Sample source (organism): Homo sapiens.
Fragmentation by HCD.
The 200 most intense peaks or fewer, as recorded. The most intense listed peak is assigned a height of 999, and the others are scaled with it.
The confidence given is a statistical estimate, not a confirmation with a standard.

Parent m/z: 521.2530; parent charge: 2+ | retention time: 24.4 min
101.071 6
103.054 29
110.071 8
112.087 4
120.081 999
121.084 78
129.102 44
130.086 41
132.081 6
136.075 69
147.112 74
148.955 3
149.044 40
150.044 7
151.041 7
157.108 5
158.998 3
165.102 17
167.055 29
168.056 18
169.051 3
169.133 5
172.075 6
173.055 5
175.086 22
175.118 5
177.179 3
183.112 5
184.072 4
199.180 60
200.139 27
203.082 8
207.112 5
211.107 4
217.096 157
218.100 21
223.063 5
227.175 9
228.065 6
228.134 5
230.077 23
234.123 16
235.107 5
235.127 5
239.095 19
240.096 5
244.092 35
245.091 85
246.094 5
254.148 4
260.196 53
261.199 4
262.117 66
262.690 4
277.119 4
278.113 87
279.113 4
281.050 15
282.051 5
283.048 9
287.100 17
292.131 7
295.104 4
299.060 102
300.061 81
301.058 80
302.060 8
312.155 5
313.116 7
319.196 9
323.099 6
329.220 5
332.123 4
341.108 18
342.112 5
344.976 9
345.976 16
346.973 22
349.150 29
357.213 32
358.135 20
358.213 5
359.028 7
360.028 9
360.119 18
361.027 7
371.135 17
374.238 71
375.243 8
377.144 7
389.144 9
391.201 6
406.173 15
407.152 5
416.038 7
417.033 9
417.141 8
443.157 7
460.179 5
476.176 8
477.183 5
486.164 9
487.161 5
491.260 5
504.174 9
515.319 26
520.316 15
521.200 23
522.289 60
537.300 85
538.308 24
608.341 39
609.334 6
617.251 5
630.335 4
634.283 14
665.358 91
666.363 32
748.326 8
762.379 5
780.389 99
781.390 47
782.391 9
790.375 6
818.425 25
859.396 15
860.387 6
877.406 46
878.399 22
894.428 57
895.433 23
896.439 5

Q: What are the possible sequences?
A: {"FNDGAYNIK": "99%"}

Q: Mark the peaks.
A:
120.081: imm(F)
121.084: imm(F) isotope
129.102: y(1)-H2O
130.086: y(1)-NH3
136.075: imm(Y)
147.112: y(1)
173.055: internal DG
200.139: internal NI-CO
207.112: internal AY-CO
228.134: internal NI
230.077: internal ND
234.123: a(2)
235.107: internal AY
235.127: a(2) isotope
244.092: internal DGA
245.091: b(2)-NH3
246.094: b(2)-NH3 isotope
260.196: y(2)
261.199: y(2) isotope
262.117: b(2)
278.113: internal YN
279.113: internal YN isotope
287.100: internal NDG
349.150: a(3)
357.213: y(3)-NH3
358.135: internal NDGA
358.213: y(3)-NH3 isotope
360.119: b(3)-NH3
374.238: y(3)
375.243: y(3) isotope
377.144: b(3)
406.173: internal GAYN
407.152: internal DGAY
417.141: b(4)-NH3
537.300: y(4)
538.308: y(4) isotope
608.341: y(5)
665.358: y(6)
666.363: y(6) isotope
762.379: y(7)-H2O
780.389: y(7)
781.390: y(7) isotope
782.391: y(7) 2nd isotope
877.406: y(8)-NH3
894.428: y(8)
895.433: y(8) isotope
896.439: y(8) 2nd isotope

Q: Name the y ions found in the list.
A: y1, y2, y3, y4, y5, y6, y7 and y8.